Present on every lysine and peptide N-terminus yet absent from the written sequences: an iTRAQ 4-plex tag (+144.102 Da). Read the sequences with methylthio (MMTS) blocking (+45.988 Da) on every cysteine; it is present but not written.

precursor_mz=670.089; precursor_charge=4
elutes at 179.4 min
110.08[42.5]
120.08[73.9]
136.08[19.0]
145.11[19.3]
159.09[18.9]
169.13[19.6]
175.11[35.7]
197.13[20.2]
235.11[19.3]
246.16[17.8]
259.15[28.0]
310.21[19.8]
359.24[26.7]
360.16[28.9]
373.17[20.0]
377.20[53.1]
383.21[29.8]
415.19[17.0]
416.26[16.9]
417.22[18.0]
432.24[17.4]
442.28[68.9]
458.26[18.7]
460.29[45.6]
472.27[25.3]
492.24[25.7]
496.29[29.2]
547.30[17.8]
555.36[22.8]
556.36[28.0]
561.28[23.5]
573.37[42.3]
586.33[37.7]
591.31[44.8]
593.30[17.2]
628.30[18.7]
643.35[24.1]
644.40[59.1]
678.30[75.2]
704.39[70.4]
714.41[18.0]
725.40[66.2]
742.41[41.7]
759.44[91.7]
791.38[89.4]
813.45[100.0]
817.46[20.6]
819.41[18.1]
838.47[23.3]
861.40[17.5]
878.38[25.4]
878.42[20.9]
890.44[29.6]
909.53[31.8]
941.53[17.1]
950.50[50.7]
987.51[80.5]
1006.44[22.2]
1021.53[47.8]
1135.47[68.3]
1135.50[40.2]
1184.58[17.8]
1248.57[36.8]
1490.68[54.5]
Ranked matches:
- RM(+15.99)EWDQEILEFMAIGTAIAHR (prob. 80%)
- RMEW(+15.99)DQEILEFMAIGTAIAHR (prob. 15%)
Positional isomers that this scan does not fully resolve.
Protein's organism: Acidithiobacillus ferrooxidans
Peak identities under the best match: immonium F (120.08), immonium W (159.09), y3 (383.21), y4 (496.29), y7 (725.40), b11 2+ (819.41), y8 (838.47), b5 (878.38), y9 (909.53), b6 (1006.44), b7 (1135.50), b8 (1248.57), b10 (1490.68)
Probable second peptide in the scan: TLTIADFDPVLWDAMR, charge 3, m/z 670.01; its peaks: b5 (644.40), y5 (678.30), y6 (791.38), y7 (890.44)

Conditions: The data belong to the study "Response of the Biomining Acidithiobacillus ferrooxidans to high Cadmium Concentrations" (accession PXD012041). Material from Acidithiobacillus ferrooxidans ATCC 53993 was analysed. Sample details: strain: ATCC 53993; material: cells; itraq mix: control (114), adapted to 100 mM CdSO4 (115), 60 min shock in 75 mM CdSO4 (116). Protease: trypsin. What were the spectra measured on? TripleTOF 5600.